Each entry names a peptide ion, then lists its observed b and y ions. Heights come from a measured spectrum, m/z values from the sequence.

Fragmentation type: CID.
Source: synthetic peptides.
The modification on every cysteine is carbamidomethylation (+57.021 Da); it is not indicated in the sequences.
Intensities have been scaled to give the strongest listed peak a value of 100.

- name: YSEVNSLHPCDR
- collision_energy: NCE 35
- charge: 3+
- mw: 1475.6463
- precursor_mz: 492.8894
175.12 = 3% "y1"
251.10 = 12% "b2"
274.12 = 1% "y4++"
290.15 = 1% "y2"
342.65 = 3% "y5++"
380.15 = 4% "b3"
442.71 = 6% "y7++"
450.18 = 2% "y3"
465.72 = 4% "b8++"
479.21 = 6% "b4"
499.73 = 15% "y8++"
514.25 = 1% "b9++"
547.23 = 11% "y4"
549.26 = 23% "y9++"
593.26 = 1% "b5"
594.26 = 1% "b10++"
613.78 = 100% "y10++"
651.77 = 2% "b11++"
657.30 = 32% "y11++"
680.29 = 3% "b6"
684.29 = 4% "y5"
793.37 = 1% "b7"
797.37 = 1% "y6"
884.40 = 1% "y7"
930.43 = 1% "b8"
998.45 = 1% "y8"
1097.52 = 1% "y9"
END

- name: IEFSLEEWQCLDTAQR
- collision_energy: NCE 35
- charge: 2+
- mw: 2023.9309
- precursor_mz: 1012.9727
303.18 = 5% "y2"
374.21 = 15% "y3"
390.20 = 3% "b3"
475.26 = 34% "y4"
477.23 = 5% "b4"
496.23 = 1% "y8++"
590.29 = 60% "y5"
590.32 = 60% "b5"
703.37 = 27% "y6"
718.32 = 1% "y11++"
719.36 = 13% "b6"
774.86 = 3% "y12++"
818.38 = 3% "y13++"
848.40 = 24% "b7"
863.40 = 100% "y7"
891.91 = 36% "y14++"
956.43 = 3% "y15++"
991.46 = 76% "y8"
1034.48 = 22% "b8"
1162.54 = 39% "b9"
1177.54 = 82% "y9"
1306.58 = 63% "y10"
1322.57 = 18% "b10"
1435.63 = 72% "y11"
1435.66 = 72% "b11"
1548.71 = 9% "y12"
1550.68 = 27% "b12"
1635.74 = 10% "y13"
1651.73 = 13% "b13"
1722.77 = 9% "b14"
1782.81 = 3% "y14"
1850.83 = 8% "b15"
END

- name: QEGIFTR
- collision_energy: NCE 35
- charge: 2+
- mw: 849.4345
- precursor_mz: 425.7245
175.12 = 94% "y1"
258.11 = 34% "b2"
268.66 = 3% "y4++"
276.17 = 100% "y2"
297.17 = 13% "y5++"
315.13 = 2% "b3"
423.24 = 8% "y3"
536.32 = 3% "y4"
575.28 = 5% "b5"
593.34 = 86% "y5"
676.33 = 7% "b6"
722.38 = 4% "y6"
END

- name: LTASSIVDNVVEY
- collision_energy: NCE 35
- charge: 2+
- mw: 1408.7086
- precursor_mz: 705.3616
215.14 = 1% "b2"
286.18 = 1% "b3"
311.12 = 26% "y2"
373.21 = 3% "b4"
410.19 = 16% "y3"
460.24 = 2% "b5"
509.26 = 6% "y4"
573.32 = 32% "b6"
623.30 = 18% "y5"
672.39 = 42% "b7"
738.33 = 44% "y6"
787.42 = 12% "b8"
837.40 = 49% "y7"
901.46 = 7% "b9"
950.48 = 5% "y8"
1000.53 = 43% "b10"
1037.52 = 3% "y9"
1099.60 = 100% "b11"
1124.55 = 3% "y10"
1195.58 = 1% "y11"
1228.64 = 82% "b12"
1296.63 = 1% "y12"
END